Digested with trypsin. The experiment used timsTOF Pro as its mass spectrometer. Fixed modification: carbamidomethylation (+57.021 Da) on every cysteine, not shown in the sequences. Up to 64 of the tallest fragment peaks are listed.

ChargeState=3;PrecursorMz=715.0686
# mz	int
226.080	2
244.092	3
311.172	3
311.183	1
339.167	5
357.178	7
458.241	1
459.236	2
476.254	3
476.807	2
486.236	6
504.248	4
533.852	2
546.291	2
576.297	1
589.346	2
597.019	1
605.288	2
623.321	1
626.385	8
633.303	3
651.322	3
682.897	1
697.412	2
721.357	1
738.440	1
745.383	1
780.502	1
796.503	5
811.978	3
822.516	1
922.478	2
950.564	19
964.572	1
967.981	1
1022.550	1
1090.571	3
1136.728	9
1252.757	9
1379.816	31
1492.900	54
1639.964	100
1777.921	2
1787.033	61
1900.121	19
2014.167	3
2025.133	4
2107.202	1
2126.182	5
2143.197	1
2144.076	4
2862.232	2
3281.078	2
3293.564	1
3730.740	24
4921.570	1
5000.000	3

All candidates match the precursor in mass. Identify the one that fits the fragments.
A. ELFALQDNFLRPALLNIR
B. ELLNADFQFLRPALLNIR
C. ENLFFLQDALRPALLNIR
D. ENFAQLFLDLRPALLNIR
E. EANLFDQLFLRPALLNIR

Answer: C
Matched fragment ions of the b and y series: 3 for A, 3 for B, 15 for C, 6 for D and 3 for E.

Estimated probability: 0.90
Annotated peaks:
226.080  b2-H2O+
244.092  b2+
339.167  b3-H2O+
357.178  b3+
476.254  a4+
476.807  y8++
486.236  b4-H2O+
504.248  b4+
623.321  a5+
626.385  y11++
633.303  b5-H2O+
651.322  b5+
738.440  y13-NH3++
796.503  y7+
811.978  y14-NH3++
950.564  y16++
1136.728  y10+
1379.816  y12+
1492.900  y13+
1639.964  y14+
1787.033  y15+
1900.121  y16+
2014.167  y17+
2143.197  parent+